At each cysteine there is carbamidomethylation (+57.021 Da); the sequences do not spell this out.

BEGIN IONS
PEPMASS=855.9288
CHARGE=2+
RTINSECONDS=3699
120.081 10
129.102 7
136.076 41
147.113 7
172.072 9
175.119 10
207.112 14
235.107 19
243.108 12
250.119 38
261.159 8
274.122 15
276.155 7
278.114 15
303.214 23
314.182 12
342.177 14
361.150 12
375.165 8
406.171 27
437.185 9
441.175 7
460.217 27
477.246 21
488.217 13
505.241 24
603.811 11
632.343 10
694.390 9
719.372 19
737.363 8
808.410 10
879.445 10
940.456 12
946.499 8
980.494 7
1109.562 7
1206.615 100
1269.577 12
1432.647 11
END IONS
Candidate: YAGNVPYNISGWLEK
Match probability: 0.99
Mods: none | Elemental formula: C80H115N19O23 | Mass error: +1.0 ppm | Bonds covered: 9 of 14 | Protein's organism: Psylliodes chrysocephalus | Order taken from the database: Y1-A2, G3-N4, N8-I9, G11-L13
Peak identities: 147.113 is y1; 276.155 is y2; 632.343 is y5; 719.372 is y6; 946.499 is y8; 1109.562 is y9; 1206.615 is y10; 603.811 is y10^2; 235.107 is b2; 406.171 is b4; 505.241 is b5; 129.102 is y1-H2O; 274.122 is b3-H2O; 488.217 is b5-NH3; 207.112 is a2; 477.246 is a5; 172.072 is int GN; 243.108 is int AGN; 250.119 is int YN-CO; 278.114 is int YN; 342.177 is int AGNV; 375.165 is int PYN; 136.076 is immonium Y

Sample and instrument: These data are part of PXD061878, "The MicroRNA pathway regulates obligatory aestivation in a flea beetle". organism=Psylliodes chrysocephalus. Sample details: material: whole body, adult females (pool of 4). The protease used was trypsin. Acquisition details: instrument Q Exactive, fragmentation HCD.